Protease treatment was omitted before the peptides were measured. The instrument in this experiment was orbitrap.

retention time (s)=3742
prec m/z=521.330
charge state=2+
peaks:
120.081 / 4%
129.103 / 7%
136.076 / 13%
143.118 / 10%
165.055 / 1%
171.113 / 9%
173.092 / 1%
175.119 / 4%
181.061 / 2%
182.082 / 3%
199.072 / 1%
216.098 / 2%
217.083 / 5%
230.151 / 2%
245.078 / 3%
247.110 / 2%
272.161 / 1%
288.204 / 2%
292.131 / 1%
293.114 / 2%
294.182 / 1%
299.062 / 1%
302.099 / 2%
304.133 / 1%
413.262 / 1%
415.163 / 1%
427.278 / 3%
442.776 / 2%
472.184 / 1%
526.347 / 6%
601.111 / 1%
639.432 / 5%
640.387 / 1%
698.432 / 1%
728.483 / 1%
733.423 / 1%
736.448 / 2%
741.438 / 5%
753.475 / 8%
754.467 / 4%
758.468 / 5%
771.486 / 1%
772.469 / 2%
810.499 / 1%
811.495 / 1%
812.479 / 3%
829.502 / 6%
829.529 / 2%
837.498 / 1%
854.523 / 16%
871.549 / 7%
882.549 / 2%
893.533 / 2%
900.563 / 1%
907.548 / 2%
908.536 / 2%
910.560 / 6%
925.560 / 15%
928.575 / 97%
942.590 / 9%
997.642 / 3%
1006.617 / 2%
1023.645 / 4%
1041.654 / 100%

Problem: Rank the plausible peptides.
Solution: VATNLVRRL - near certain

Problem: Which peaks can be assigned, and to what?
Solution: 288.204 y2, 871.549 y7, 942.590 y8, 171.113 b2, 272.161 b3, 910.560 b8, 427.278 y3-NH3, 526.347 y4-NH3, 639.432 y5-NH3, 753.475 y6-NH3, 854.523 y7-NH3, 925.560 y8-NH3, 736.448 b7-H2O, 893.533 b8-NH3, 143.118 a2, 1041.654 prec

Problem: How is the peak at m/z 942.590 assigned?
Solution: The ion observed at m/z 942.590 is y8. It represents the last 8 residues (ATNLVRRL), charge 1+.

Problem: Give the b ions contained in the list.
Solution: b2, b3 and b8.